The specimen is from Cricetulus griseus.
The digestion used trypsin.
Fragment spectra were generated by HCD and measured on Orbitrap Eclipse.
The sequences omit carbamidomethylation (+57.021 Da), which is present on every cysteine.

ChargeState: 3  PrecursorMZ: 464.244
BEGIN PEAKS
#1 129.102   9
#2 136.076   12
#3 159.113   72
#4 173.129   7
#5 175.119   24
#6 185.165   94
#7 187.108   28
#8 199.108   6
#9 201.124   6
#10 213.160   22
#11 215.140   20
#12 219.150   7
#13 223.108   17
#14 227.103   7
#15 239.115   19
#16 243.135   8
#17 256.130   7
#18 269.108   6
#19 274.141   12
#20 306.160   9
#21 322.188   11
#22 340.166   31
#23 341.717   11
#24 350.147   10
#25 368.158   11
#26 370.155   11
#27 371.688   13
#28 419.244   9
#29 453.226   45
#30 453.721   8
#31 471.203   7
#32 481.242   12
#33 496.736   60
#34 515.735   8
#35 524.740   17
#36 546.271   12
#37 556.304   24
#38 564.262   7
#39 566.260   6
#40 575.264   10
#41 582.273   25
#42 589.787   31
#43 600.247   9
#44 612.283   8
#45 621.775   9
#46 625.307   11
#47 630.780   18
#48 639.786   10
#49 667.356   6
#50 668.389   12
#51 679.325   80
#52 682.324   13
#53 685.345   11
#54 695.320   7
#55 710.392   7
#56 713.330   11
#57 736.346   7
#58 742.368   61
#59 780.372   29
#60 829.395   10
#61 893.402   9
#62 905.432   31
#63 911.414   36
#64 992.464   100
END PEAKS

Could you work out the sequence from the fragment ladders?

From precursor m/z 464.244 and charge 3+, the neutral mass comes to 1389.710 Da.

y series, reading in from the C-terminus, initial value water plus a proton (19.018):
y1 175.119: +156.101 = R
y2 306.160: +131.041 = M
y3 419.244: +113.084 = L/I
y4 556.304: +137.060 = H
y5 685.345: +129.041 = E
y6 742.368: +57.023 = G
y7 905.432: +163.064 = Y
y8 992.464: +87.032 = S
Mass difference, last y ion to MH+: 398.25 = an unread stretch

Combined: [398.25 Da]SYGEHLMR. These steps give only the mass of each gap. I and L are not distinguished.

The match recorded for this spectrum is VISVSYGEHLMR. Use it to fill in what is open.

398.25 Da is VISV, whose residues add up to 398.253.
Peptide mass: 1389.707 Da (calculated).

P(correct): 0.99
Peak annotations:
175.119 y(1)
306.160 y(2)
419.244 y(3)
556.304 y(4)
685.345 y(5)
742.368 y(6)
371.688 y(6) 2+
905.432 y(7)
992.464 y(8)
496.736 y(8) 2+
546.271 y(9) 2+
589.787 y(10) 2+
213.160 b(2)
185.165 a(2)
159.113 internal-SV-CO
173.129 internal-IS-CO
187.108 internal-SV
201.124 internal-IS
256.130 internal-SVS-H2O
274.141 internal-SVS
136.076 Y immonium
Apparently also in the isolation window: LETHMTPEMFR, charge 3, m/z 464.55; its peaks: b(2) 243.135, y(2) 322.188, y(3) 453.226, b(4) 481.242, y(4) 582.273, b(5) 612.283, y(5) 679.325, b(6) 713.330, y(6) 780.372, y(7) 911.414